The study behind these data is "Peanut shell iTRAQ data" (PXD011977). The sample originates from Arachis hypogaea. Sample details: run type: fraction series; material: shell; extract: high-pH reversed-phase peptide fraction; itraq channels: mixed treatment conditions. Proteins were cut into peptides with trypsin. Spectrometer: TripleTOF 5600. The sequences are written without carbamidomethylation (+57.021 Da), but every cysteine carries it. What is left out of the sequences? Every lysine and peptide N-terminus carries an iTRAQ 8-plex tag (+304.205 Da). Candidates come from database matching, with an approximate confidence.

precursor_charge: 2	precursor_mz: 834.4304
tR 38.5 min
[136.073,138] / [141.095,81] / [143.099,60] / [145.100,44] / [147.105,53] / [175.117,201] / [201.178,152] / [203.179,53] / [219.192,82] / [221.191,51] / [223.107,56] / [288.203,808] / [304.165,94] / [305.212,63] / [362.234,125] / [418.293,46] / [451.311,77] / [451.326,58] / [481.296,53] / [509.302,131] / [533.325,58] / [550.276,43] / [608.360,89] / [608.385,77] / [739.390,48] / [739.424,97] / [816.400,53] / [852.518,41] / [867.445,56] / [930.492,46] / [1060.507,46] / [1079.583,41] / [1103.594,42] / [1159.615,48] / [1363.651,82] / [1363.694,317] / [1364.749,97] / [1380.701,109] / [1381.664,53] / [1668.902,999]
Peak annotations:
  175.117 y1 +R
  288.203 y2 +I
  816.400 y6
  1060.507 y8 +MI
  362.234 b1 +G
  509.302 b2 +F
  608.360 b3 +V
  739.424 b4 +M
  1380.701 b9
  136.073 imm Y
  305.212 whole tag
Likeliest peptide: GFVMISYYDIR
Certainty: 98%
Competing matches: none
Molecular formula: C71[13C]7H118N17[15N]O20S | Intensity explained: 38% | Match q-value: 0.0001 | Precursor neutral mass: 1666.846 Da